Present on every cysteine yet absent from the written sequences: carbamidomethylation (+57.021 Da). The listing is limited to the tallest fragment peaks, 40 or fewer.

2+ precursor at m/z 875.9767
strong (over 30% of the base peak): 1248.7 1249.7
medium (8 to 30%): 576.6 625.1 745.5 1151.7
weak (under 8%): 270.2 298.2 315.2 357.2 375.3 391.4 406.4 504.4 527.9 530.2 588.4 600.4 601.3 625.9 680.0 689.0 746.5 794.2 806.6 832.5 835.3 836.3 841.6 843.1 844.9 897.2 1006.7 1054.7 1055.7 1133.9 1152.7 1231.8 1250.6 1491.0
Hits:
#1 STWKPPPVIPKEESR	99%
Chemical formula: C80H127N21O23
Calculated monoisotopic mass: 1749.9414 Da
Mass error: -1.4 ppm
Share of listed intensity explained: 86%
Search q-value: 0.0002
Source protein: Radial spoke head 6 homolog A (RSPH6A, A0A287AGL6)
Protein positions: 414-428
Taxon: Sus scrofa
Measured neutral mass: 1749.939 Da
Annotated peaks: b3-H2O 357.2, b3 375.3, y3 391.4, y9^2 527.9, y10^2 576.6, b5 600.4, b5 isotope 601.3, y11^2 625.1, y12^2 689.0, y6 745.5, y6 isotope 746.5, b9 1006.7, y9 1054.7, y9 isotope 1055.7, y10 1151.7, y10 isotope 1152.7, b11 1231.8, y11 1248.7, y11 isotope 1249.7

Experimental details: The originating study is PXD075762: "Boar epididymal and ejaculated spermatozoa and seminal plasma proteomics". Biological source: Sus scrofa domesticus. Recorded for this sample: strain: Pietrain; material: ejaculated spermatozoa; health: mature fertile; fraction: gel band 3; extract: SDS extraction, SDS-PAGE in-gel tryptic digest. Enzymatic digestion was performed using trypsin. The peptide ions were fragmented by CID; the mass spectrometer was LTQ Orbitrap Velos. Fragments were measured at unit resolution, so match them within 0.5 m/z.